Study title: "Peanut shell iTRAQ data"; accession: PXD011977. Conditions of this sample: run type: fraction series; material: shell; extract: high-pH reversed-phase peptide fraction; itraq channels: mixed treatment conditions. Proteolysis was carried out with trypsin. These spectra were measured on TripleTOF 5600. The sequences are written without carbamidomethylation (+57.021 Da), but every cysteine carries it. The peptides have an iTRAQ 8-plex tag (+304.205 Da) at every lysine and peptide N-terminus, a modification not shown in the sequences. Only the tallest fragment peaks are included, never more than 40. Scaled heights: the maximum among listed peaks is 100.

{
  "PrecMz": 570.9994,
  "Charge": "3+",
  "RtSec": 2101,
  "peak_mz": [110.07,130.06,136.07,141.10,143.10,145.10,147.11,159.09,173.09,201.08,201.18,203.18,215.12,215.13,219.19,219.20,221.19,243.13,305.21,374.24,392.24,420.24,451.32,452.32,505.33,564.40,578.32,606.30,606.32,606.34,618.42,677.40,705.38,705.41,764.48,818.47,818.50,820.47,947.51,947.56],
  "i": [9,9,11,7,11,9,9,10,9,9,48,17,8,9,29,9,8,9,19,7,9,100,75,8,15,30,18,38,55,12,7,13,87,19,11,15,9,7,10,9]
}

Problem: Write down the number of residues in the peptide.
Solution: Residues: 9.

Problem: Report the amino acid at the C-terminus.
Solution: K = lysine.

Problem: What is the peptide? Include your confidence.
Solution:
* DWVIEAELK, probability 0.99

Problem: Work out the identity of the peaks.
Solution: 451.32 y1, 564.40 y2, 764.48 y4, 420.24 b1, 606.32 b2, 705.38 b3, 818.47 b4, 947.51 b5, 392.24 a1, 578.32 a2, 677.40 a3, 243.13 int. IE

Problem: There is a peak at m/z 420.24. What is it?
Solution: The signal at m/z 420.24 is annotated b1: the first residue (D), charge 1+.

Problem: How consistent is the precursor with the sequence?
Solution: Compared with the calculated m/z (571.0011), the error amounts to -2.9 ppm.